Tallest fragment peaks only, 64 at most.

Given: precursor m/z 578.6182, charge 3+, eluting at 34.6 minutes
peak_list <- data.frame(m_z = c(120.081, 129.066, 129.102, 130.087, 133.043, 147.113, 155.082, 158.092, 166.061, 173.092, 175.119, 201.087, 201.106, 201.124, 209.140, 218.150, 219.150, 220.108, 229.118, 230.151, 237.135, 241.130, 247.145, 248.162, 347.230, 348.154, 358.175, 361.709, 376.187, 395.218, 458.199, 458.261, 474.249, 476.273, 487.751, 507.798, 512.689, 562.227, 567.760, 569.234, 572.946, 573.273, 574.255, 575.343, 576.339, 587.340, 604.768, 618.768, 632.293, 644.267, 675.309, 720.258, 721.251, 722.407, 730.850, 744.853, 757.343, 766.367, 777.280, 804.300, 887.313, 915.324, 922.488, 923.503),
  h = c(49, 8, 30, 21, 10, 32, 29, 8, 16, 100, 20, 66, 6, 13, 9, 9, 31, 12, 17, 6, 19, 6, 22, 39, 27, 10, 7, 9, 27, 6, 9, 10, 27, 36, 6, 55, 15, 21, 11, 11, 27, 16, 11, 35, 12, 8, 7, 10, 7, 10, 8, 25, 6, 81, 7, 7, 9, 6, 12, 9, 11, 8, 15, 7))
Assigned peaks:
133.043 → Imm-C(cam)
158.092 → y1-NH3
175.119 → y1
229.118 → y4-NH3++
474.249 → y4
507.798 → y9++
572.946 → p-NH3+++
574.255 → b9++
587.340 → y5
720.258 → b5
744.853 → b12++
777.280 → b6
Candidate: RC[+57.0215]C[+57.0215]QDGLTRLPMAR
Estimated confidence: 0.90
Bonds covered: 6 of 13
Neutral mass: 1732.833 Da

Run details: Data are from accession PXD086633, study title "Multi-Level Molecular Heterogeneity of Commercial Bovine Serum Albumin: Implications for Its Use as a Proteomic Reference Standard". This sample is of Bos taurus origin. Sample conditions: material: commercial serum albumin preparation; commercial source: VWR; extract: reduced, carbamidomethylated, trypsin digest. Proteolysis was carried out with trypsin. For these measurements the instrument was Q Exactive and fragmentation was done by HCD.